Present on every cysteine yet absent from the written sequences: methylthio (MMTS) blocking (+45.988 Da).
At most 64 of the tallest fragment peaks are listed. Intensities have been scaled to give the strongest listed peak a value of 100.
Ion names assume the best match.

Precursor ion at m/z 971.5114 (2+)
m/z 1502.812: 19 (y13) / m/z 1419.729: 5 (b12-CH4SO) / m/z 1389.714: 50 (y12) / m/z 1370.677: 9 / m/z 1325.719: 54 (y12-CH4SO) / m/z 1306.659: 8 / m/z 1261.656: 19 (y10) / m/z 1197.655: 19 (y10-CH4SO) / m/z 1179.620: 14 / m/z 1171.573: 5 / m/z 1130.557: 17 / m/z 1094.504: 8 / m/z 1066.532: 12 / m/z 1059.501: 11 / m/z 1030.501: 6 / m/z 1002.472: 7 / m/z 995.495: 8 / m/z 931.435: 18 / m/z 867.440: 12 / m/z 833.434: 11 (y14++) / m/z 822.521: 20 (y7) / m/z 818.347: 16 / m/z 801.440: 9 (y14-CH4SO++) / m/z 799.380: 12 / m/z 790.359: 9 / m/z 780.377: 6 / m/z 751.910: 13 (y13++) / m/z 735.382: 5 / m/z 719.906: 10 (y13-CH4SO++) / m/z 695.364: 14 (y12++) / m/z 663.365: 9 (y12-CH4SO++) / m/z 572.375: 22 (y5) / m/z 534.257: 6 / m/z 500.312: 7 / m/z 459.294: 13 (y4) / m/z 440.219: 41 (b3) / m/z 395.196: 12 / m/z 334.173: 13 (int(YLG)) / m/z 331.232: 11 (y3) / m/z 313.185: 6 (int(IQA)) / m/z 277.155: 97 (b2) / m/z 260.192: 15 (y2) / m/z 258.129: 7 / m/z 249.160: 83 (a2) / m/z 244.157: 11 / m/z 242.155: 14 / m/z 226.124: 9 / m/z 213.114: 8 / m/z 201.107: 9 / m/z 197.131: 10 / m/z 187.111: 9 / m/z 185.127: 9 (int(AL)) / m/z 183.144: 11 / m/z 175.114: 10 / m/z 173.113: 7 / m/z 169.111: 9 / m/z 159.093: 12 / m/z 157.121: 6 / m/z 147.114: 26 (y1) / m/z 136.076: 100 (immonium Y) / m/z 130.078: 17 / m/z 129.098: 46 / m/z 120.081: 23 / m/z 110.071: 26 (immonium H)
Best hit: YLYLGAEYM[Oxidation]HIIQALK (99%)
Elemental formula: C92H140N20O24S | Calculated monoisotopic mass: 1941.0070 Da | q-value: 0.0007 | Precursor neutral mass: 1941.008 Da | Peptide ends: one end was not made by the enzyme | Stretches of unproven order: Y1-L2, G5-A6, E7-M9, H10-I11

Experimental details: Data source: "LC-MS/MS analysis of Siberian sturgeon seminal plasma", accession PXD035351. Derived from Acipenser baerii. Experimental condition: material: seminal plasma; treatment: LH-RH injection. The digest was prepared with trypsin. Instrument used: Orbitrap Exploris 480.